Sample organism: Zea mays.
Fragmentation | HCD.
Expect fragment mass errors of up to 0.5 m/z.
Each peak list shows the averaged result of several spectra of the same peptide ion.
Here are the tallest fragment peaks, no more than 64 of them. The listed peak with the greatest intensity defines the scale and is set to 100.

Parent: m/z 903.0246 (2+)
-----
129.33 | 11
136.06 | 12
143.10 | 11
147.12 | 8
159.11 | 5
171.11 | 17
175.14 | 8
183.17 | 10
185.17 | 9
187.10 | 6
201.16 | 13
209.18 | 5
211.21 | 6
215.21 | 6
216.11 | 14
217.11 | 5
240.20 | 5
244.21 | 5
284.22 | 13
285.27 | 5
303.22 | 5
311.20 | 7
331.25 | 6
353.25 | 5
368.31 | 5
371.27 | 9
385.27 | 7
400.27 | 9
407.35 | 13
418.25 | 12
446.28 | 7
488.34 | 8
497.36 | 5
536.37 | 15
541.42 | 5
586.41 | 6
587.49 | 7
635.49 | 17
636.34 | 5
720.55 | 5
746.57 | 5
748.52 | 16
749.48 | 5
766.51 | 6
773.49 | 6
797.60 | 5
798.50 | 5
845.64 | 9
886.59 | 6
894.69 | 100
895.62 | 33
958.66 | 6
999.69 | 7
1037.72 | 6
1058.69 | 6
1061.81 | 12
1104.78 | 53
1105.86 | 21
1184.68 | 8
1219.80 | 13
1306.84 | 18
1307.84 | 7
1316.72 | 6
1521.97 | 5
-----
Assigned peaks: y1 (147.12); y4 (488.34); y5 (587.49); y7 (797.60); y10 (1104.78); y11 (1219.80); y12 (1306.84); y14 (1521.97); b2 (171.11); b3 (284.22); b4 (371.27); b6 (586.41); b8 (798.50); b4-H2O (353.25); a2 (143.10); y10 13C (1105.86); y12 13C (1307.84)
Matches:
1. AVISQSDPIPPLVEVIK 99%
Modifications: none | Elemental formula: C83H141N19O25 | Bond coverage: 11 of 16